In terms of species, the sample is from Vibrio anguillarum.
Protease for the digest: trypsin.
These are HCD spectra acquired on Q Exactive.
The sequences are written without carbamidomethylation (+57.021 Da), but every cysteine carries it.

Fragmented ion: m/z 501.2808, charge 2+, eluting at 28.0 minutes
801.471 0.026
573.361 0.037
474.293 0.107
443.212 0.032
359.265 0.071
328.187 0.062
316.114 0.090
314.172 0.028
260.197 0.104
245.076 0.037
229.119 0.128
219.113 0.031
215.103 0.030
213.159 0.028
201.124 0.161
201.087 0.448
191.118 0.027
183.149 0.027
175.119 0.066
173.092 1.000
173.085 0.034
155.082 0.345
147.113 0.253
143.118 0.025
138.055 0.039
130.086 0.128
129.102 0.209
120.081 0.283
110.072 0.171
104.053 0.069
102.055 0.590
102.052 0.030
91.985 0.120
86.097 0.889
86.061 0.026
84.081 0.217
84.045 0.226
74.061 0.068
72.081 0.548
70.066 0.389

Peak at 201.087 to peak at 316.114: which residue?
gap=115.027; residue=aspartate (D); residue mass=115.027

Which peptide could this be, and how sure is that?
AEDLVDVLK
Assignment confidence: 0.99

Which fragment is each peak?
ion	m/z
imm(V)	72.081
imm(E-H2O)	84.045
imm(K-NH3)	84.081
imm(L/I)	86.097
imm(E)	102.055
y1-H2O	129.102
y1-NH3	130.086
y1	147.113
a2	173.092
b2	201.087
internal DL-CO	201.124
internal LV	213.159
internal VD	215.103
internal DL	229.119
internal ED	245.076
y2	260.197
internal VDV	314.172
b3	316.114
internal DLV	328.187
y3	359.265
internal DLVD	443.212
y4	474.293
y5	573.361
y7	801.471

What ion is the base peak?
The ion observed at m/z 173.092 is a2. It represents the first 2 residues (AE), charge 1+, minus CO.

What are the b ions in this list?
b2 and b3.